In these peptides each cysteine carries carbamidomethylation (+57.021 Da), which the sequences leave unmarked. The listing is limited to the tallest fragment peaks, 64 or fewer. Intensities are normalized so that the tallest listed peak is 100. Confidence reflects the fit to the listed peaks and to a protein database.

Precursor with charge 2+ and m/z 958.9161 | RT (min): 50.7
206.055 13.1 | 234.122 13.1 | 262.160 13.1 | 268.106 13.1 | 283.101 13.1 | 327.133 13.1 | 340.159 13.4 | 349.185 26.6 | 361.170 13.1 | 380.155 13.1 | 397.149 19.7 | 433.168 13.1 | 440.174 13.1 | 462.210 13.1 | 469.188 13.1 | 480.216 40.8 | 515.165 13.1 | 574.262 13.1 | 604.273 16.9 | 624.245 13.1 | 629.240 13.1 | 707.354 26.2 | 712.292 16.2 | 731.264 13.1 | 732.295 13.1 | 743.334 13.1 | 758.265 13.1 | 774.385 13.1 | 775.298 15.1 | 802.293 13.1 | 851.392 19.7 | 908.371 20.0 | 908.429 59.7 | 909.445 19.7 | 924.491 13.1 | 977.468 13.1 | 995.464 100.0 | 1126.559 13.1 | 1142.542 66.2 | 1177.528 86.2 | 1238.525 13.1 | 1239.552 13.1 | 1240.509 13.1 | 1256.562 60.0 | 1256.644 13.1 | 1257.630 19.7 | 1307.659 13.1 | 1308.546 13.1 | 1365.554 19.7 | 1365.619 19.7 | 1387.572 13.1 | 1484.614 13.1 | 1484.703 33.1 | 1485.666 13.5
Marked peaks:
- 349.185: y3 +SSR
- 480.216: y4 +M
- 707.354: y6 +NI
- 851.392: y8 +GS
- 908.429: y9 +G
- 995.464: y10 +S
- 1142.542: y11 +F
- 1256.562: y12 +N
- 433.168: b6
- 775.298: b9 +PMN
- 462.210: y4-H2O
- 1239.552: y12-NH3
- 758.265: b9-NH3
Assignment: SSSGGGPMNFSGGSNIMSSR
Posterior probability: 0.90
PTMs: none | Molecular formula: C75H121N25O30S2 | Monoisotopic mass: 1915.8153 Da | Mass error: +1.2 ppm | Share of listed intensity explained: 41% | Observed mass: 1915.818 Da | Stretches of unproven order: S1-G6, P7-M8, G13-S14, N15-I16, S18-R20

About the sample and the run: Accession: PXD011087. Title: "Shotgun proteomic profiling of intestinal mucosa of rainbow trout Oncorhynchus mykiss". The biological material was derived from Oncorhynchus mykiss. The sample: material: posterior intestinal mucosa; treatment: mock exposure (sterile tryptic soya broth); time: 3 days post exposure; extract: FASP tryptic digest. The peptides come from proteins digested with trypsin. Instrument of acquisition: TripleTOF 5600.